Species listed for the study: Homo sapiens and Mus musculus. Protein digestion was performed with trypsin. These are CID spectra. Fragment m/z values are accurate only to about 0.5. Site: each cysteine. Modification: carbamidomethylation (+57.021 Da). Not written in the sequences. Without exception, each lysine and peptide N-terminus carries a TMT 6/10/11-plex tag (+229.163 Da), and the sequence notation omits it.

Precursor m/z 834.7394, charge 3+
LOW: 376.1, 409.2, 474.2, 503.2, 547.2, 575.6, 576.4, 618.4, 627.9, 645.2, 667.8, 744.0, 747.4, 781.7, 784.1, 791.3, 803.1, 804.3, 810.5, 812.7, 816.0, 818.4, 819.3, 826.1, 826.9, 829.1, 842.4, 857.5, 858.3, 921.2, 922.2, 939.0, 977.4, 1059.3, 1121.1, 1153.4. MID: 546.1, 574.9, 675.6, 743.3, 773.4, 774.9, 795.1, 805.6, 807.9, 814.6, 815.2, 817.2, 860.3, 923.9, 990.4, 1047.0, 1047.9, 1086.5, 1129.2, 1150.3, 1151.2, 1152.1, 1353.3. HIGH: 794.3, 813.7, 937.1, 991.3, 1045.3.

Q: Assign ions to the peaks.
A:
409.2	y3
546.1	y4
645.2	y5
1150.3	y9
474.2	b2
773.4	b5
860.3	b6
842.4	b6-18

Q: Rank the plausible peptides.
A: EDSVLSYETVTQM[+15.9949]EVHYAR
Reliability: 99%